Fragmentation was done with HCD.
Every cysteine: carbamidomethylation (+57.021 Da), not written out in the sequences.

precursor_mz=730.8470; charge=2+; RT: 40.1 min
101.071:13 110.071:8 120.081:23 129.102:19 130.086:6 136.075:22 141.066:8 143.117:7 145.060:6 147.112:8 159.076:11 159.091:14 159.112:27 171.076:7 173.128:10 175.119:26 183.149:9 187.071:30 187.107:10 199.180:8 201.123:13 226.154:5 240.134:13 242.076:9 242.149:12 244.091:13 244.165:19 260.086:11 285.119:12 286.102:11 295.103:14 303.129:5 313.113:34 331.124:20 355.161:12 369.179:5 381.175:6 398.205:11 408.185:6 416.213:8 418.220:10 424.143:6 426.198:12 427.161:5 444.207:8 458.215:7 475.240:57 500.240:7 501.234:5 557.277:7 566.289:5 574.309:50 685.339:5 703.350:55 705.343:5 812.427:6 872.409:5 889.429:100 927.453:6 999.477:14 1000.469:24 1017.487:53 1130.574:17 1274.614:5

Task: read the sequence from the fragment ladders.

Converting the precursor at m/z 730.8470 (2+) to neutral mass gives 1459.679 Da.

y series, read from the C-terminus, beginning at water plus a proton (19.018):
y1 175.119: +156.101 = R
y3 418.220: +243.101 = perhaps D + Q, or E + N, or G + W (order unknown)
y4 475.240: +57.020 = G
y5 574.309: +99.069 = V
y6 703.350: +129.041 = E
y7 889.429: +186.079 = W
y8 1017.487: +128.058 = Q
y9 1130.574: +113.087 = L/I
y11 1274.614: +144.040 = perhaps G + S (order unknown)
End of the y ladder to MH+: 186.07 = perhaps W, or A + D, or E + G (order unknown)

The b ions, taken from the N-terminus, build up from a proton (1.007):
b? 187.071: +186.064 = perhaps W, or A + D, or E + G (order unknown)
b? 244.091: +57.020 = G
b? 331.124: +87.033 = S
b? 444.207: +113.083 = L/I

From these steps alone: [186.064 Da]GSLQWEVG[243.101 Da]R. Each L may be isoleucine.

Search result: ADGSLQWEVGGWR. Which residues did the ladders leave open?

The gap of 186.064 is AD, calculated 186.064.
The gap of 243.101 is GW, calculated 243.101.
Its calculated mass is 1459.684 Da, and the precursor gives 1459.679.

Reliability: confident, 99%
Ion assignments: y(7)+ 889.429, y(4)+ 475.240, y(6)+ 703.350, y(8)+ 1017.487, y(5)+ 574.309, b(4)-H2O+ 313.113, b(2)+ 187.071, y(1)+ 175.119, y(8)-NH3+ 1000.469, b(4)+ 331.124, y(9)+ 1130.574, y(8)-H2O+ 999.477, imm(W) 159.091, b(3)+ 244.091, imm(Q) 101.071, internal SL 201.123, b(5)-H2O+ 426.198, internal LQ 242.149, internal DGS 260.086, a(2)+ 159.076, internal SL-CO 173.128, y(3)+ 418.220, internal DGS-H2O 242.076, a(5)+ 416.213, b(5)+ 444.207, y(8)-H2O++ 500.240, y(4)-NH3+ 458.215, y(5)-NH3+ 557.277, internal GS 145.060, y(6)-H2O+ 685.339, a(4)+ 303.129, y(11)+ 1274.614, y(7)-NH3+ 872.409